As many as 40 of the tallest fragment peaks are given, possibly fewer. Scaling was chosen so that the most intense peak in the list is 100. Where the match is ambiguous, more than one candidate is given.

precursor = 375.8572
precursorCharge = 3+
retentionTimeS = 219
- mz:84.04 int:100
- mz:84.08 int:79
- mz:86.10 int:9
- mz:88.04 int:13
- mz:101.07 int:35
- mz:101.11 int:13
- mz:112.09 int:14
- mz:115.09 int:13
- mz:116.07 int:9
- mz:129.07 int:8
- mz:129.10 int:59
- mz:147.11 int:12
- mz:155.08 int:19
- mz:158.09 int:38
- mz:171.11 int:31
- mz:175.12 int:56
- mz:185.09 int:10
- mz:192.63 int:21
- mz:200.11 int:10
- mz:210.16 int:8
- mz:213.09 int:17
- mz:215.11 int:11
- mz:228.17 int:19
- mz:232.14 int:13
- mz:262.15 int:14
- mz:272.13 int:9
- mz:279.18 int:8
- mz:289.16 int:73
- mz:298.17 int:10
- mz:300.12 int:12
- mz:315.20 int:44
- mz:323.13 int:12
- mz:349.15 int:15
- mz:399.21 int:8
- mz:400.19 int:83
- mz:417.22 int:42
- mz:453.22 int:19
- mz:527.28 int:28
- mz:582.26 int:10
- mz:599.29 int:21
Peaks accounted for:
84.04 immonium Q-NH3
84.08 immonium K-NH3
88.04 immonium D
101.07 immonium Q
101.11 a1
112.09 immonium R-NH3
158.09 y1-NH3
175.12 y1
185.09 internal SP
210.16 b2-H2O
213.09 internal PD
215.11 y2-NH3
228.17 b2
232.14 y2
272.13 y3-NH3
289.16 y3
298.17 b3-NH3
300.12 internal SPD
315.20 b3
349.15 y7-NH3^2+
399.21 y4-H2O
400.19 y4-NH3
417.22 y4
527.28 b5
582.26 y6-NH3
599.29 y6
Match: KVSPDQ(-17.03)AQGGR
Assignment confidence: 0.70
Other contenders: something else 0.30
Precursor neutral mass: 1124.550 Da

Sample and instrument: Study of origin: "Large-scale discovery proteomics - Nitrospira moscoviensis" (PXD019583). Sample origin: Nitrospira moscoviensis. Sample conditions: run type: fraction series; strain: M-1; genome: NZ_CP011801.1; material: cells; medium: NOB mineral salts medium with nitrite; setting: membrane bioreactor, steady state; extract: soluble protein fraction, high pH reversed-phase fractionated; fraction: high pH fraction 1. Digested with trypsin. Instrument of acquisition: Q Exactive.